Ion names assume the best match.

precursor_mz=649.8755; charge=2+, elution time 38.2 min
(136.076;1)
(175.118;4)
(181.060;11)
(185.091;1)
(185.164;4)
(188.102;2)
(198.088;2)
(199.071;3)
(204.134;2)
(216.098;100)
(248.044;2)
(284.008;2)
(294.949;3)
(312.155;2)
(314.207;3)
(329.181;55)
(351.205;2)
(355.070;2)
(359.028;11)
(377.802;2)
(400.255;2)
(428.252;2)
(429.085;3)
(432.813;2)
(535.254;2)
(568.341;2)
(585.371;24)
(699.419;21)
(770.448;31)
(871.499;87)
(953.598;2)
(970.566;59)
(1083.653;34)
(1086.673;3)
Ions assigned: 216.098 b2, 871.499 y8, 970.566 y9, 329.181 b3, 1083.653 y10, 770.448 y7, 585.371 y5, 699.419 y6, 175.118 y1, 199.071 b2-NH3, 314.207 int(LVT), 428.252 b4, 188.102 a2, 568.341 y5-NH3, 312.155 b3-NH3, 400.255 a4, 198.088 b2-H2O, 185.091 int(PS)
Top hit: SQLVTANPSIIR (confidence 99%)
Molecular formula: C56H99N17O18
Theoretical neutral mass: 1297.7354 Da
Error: +0.8 ppm
Bonds covered: 7 of 11
From protein: Alpha-N-acetylneuraminide alpha-2,8-sialyltransferase (ST8SIA1, Q92185)
Residues: 182-193
Observed mass: 1297.736 Da

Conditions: The sample was obtained from Homo sapiens. Peptides were generated by digestion with trypsin. The spectra were recorded with HCD fragmentation.